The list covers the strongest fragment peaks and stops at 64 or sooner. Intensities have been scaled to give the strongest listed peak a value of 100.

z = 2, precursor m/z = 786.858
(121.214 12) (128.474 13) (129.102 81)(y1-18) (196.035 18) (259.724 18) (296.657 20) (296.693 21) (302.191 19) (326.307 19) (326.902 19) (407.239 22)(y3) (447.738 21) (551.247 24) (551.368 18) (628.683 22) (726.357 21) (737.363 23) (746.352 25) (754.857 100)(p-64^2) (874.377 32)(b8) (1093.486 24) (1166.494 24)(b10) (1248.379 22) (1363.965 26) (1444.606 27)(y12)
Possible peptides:
1. KDATEEEAYEM(ox)LK	probable
Modifications: oxidation on M11 | Theoretical neutral mass: 1571.7025 Da | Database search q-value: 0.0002 | Protein: Proteasome subunit beta (LOC113495660, A0A7E5VPQ2) | Position in protein: 154-166

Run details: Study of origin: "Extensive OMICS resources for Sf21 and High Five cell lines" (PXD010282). Species listed for the study: Spodoptera frugiperda and Trichoplusia ni. Recorded for this sample: strain: High Five; material: cells; extract: tryptic peptides, high pH reversed-phase prefractionated; method: MaxQuant Andromeda peak list, HCD FTMS. Digested with trypsin. Note that fragments of known charge are reported as if singly charged.